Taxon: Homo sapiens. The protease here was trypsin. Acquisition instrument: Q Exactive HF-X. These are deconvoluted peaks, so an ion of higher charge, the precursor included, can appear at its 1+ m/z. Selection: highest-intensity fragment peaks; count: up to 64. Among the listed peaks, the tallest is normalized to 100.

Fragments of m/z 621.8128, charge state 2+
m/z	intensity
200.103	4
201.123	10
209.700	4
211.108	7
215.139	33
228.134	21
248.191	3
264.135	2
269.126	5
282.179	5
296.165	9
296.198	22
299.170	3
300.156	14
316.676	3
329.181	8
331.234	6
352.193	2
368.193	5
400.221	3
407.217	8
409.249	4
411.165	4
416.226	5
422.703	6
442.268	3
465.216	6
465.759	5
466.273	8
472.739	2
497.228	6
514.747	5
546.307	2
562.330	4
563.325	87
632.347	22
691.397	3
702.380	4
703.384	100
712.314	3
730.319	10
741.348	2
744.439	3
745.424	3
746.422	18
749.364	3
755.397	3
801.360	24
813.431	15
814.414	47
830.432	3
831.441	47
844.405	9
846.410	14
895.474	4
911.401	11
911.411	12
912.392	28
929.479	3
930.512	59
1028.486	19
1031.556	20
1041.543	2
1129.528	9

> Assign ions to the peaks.
y2 at 296.165 | y3 at 409.249 | y4 at 466.273 | y5 at 563.325 | y6 at 730.319 | y7 at 801.360 | y8^2 at 465.216 | y9 at 1028.486 | y9^2 at 514.747 | y10 at 1129.528 | b2 at 215.139 | b4 at 442.268 | y6-H3PO4 at 632.347 | y6-H2O at 712.314 | y6-H3PO4^2 at 316.676 | y7-H3PO4 at 703.384 | y7-H3PO4^2 at 352.193 | y8-H3PO4 at 831.441 | y8-H2O at 911.411 | y8-NH3 at 912.392 | y8-H3PO4^2 at 416.226 | y9-H3PO4 at 930.512 | y9-H3PO4^2 at 465.759 | y10-H3PO4 at 1031.556 | b3-H2O at 296.198 | internal QA at 200.103 | internal TV at 201.123 | internal VQ at 228.134 | internal VQA at 299.170 | internal TVQ at 329.181 | internal TVQA at 400.221

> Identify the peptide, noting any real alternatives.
{"ITVQAS[Phospho]PGLDR[Label:13C(6)]": "99%"}

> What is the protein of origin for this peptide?
Mitogen-activated protein kinase kinase kinase 11 (MAP3K11, Q16584), residues 502 to 512.